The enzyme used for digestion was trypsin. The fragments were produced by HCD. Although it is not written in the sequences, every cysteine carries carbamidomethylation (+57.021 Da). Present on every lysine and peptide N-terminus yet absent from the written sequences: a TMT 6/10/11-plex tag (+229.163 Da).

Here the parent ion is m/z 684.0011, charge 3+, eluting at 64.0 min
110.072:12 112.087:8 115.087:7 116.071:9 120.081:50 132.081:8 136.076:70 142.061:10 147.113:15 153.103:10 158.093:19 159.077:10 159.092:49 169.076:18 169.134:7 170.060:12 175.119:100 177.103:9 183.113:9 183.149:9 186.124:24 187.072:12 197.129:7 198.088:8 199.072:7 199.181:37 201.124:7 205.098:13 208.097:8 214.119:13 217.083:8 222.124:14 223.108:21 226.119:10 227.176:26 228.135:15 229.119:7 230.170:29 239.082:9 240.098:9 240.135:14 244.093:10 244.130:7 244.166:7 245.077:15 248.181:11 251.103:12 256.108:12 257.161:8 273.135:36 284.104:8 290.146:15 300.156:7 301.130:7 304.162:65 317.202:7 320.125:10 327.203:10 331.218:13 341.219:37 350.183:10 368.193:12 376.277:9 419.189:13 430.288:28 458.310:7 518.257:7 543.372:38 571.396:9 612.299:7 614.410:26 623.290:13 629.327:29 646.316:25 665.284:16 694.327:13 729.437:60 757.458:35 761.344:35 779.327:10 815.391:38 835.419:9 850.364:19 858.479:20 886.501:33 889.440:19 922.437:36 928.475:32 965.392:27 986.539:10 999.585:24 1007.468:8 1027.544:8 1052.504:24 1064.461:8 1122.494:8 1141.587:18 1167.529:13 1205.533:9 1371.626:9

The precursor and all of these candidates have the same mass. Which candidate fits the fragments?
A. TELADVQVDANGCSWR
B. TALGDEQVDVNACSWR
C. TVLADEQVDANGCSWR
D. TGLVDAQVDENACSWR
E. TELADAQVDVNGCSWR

It is C, TVLADEQVDANGCSWR.

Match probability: 0.99
Identified fragments: 112.087 = immonium R-NH3; 158.093 = y1-NH3; 159.092 = immonium W; 175.119 = y1; 230.170 = tag ion; 300.156 = int LAD; 331.218 = b1; 430.288 = b2; 543.372 = b3; 614.410 = b4; 665.284 = y5; 729.437 = b5; 779.327 = y6; 850.364 = y7; 858.479 = b6; 965.392 = y8; 986.539 = b7; 1064.461 = y9